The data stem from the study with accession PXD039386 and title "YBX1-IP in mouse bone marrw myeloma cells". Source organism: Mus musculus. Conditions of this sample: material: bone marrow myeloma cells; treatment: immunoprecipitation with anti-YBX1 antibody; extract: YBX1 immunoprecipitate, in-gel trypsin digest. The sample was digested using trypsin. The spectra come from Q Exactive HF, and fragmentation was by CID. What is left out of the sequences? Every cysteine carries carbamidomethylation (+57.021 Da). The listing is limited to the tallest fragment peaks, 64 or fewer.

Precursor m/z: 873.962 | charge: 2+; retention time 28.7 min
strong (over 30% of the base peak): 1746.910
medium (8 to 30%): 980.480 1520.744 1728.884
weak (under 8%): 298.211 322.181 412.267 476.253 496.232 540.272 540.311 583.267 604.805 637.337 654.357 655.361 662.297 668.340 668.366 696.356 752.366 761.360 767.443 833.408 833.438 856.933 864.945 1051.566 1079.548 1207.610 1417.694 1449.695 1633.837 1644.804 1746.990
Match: LLANQQVFHISCFR(+14.02), very likely
Chemical formula: C79H123N23O20S | Theoretical neutral mass: 1745.9035 Da | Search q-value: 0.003 | Source protein: LIM domain and actin-binding protein 1 (Lima1, Q9ERG0) | Protein's organism: Mus musculus | Order taken from the database: C12-R14
Assignments:
298.211: b3
496.232: y3
540.272: y8^2
540.311: b5
583.267: y4
668.340: y10^2
668.366: b6
696.356: y5
752.366: y12-17^2
767.443: b7
833.408: y6
864.945: precursor-18^2
980.480: y7
1051.566: b9
1079.548: y8
1207.610: y9
1449.695: y11
1520.744: y12
1633.837: y13
1746.910: precursor